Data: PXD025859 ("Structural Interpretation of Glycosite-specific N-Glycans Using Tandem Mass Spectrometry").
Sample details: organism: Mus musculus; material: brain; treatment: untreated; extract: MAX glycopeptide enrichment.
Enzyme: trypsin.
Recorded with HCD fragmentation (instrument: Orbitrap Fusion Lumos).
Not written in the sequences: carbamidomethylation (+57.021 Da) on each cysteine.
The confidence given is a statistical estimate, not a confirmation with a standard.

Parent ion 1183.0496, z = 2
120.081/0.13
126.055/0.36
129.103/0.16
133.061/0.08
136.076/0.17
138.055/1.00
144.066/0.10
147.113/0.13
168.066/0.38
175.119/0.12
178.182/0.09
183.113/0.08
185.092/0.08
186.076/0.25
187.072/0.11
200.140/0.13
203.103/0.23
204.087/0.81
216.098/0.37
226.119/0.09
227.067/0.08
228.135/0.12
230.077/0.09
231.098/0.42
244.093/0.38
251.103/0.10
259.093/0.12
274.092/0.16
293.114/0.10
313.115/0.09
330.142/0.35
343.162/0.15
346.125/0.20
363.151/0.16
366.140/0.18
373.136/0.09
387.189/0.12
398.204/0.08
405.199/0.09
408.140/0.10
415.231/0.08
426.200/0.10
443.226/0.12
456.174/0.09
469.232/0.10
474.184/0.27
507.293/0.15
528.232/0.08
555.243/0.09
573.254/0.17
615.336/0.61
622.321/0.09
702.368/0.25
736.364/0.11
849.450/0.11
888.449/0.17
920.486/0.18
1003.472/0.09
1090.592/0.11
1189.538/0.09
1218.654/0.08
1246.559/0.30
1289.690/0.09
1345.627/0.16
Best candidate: TNNIAYEDVVGGEDWSPIEEK (very strong, 99%)
Chemical formula: C103H153N25O39
Backbone bonds with an ion: 12 of 20
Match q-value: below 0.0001
Source protein: Secretogranin-2 (Scg2, Q03517)
Organism: Mus musculus
Precursor neutral mass: 2364.085 Da
Residues whose order the peaks leave open: T1-N2, A5-V9, G12-E13, P17-I18
Explained peaks: 615.336 y5 | 244.093 GGE internal | 216.098 b2 | 330.142 b3 | 1246.559 y11 | 702.368 y6 | 888.449 y7 | 136.076 Imm-Y | 1345.627 y12 | 129.103 y1-H2O | 343.162 VGGE internal | 147.113 y1 | 443.226 b4 | 387.189 y3-H2O | 469.232 PIEE internal | 408.140 YED internal | 426.200 b4-NH3 | 1003.472 y8 | 313.115 b3-NH3 | 405.199 y3 | 1189.538 y10 | 415.231 a4